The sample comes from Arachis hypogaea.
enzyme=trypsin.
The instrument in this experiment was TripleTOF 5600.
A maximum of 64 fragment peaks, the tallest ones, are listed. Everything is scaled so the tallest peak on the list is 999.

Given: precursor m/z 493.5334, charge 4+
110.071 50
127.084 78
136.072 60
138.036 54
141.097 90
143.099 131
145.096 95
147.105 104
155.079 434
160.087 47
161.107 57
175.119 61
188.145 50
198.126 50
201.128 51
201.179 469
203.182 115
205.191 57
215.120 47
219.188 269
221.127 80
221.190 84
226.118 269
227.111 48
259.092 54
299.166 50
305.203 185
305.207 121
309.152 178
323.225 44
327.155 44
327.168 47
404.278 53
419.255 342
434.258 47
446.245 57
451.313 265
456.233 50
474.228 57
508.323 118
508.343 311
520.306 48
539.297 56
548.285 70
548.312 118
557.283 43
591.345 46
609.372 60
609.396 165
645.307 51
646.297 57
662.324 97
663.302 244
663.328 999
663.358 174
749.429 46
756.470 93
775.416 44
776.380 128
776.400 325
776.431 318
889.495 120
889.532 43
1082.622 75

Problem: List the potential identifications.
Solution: (itraq8)-NEDLIPGATFTGK(itraq8) (confidence 0.99)

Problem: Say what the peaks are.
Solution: 663.328 -> b3, 419.255 -> b1, 776.400 -> b4, 508.343 -> y2, 226.118 -> internal PGA, 451.313 -> y1, 609.396 -> y3, 889.495 -> b5, 756.470 -> y4, 1082.622 -> y8, 646.297 -> b3-NH3, 645.307 -> b3-H2O, 520.306 -> a2, 327.168 -> internal PGAT

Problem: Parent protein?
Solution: Elongation factor Ts, mitochondrial (EFTS, A0A444YZQ9), residues 139 to 151.

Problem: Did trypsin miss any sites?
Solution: There are none.